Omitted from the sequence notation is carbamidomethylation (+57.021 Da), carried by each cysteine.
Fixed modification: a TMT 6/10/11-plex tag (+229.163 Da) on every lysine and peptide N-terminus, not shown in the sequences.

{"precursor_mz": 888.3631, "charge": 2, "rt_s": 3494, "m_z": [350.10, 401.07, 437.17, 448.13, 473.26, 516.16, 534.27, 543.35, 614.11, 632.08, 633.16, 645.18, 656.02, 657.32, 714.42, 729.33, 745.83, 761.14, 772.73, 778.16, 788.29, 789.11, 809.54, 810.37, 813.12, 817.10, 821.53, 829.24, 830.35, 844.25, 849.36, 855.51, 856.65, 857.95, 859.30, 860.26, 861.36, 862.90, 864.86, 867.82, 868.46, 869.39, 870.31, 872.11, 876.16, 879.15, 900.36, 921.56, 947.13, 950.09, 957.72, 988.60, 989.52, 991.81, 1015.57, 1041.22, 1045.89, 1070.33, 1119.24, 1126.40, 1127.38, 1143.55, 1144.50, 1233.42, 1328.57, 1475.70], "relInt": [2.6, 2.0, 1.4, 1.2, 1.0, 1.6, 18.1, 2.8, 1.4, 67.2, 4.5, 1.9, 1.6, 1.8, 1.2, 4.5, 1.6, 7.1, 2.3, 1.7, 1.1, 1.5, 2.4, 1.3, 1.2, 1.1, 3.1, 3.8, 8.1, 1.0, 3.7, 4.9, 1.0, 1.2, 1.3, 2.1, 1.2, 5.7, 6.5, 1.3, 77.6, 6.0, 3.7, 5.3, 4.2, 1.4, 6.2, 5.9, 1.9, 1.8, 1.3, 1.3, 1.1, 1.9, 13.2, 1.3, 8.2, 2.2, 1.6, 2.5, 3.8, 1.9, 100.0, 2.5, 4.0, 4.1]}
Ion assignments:
632.08,y5
761.14,y6
876.16,y7
1233.42,y11
543.35,b3
829.24,b6
900.36,b7
1015.57,b8
1144.50,b9
1328.57,b11
1475.70,b12
350.10,y3-H3PO4
437.17,y4-H3PO4
534.27,y5-H3PO4
778.16,y7-H3PO4
849.36,y8-H3PO4
1126.40,b9-H2O
1127.38,b9-NH3
633.16,y5 iso1
Call: ALENGDADEPSFS[Phospho]D [0.80]; or ALENGDADEPS[Phospho]FSD [0.15]
The doubt is over which residue is modified.
Precursor neutral mass: 1774.712 Da

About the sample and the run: Organism(s): Homo sapiens. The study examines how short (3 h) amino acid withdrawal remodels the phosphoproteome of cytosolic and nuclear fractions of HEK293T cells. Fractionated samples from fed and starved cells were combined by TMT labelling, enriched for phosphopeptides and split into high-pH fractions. Peptides were generated by digestion with trypsin. Measured on Orbitrap Fusion Lumos (CID). Fragment tolerance: 0.5 m/z.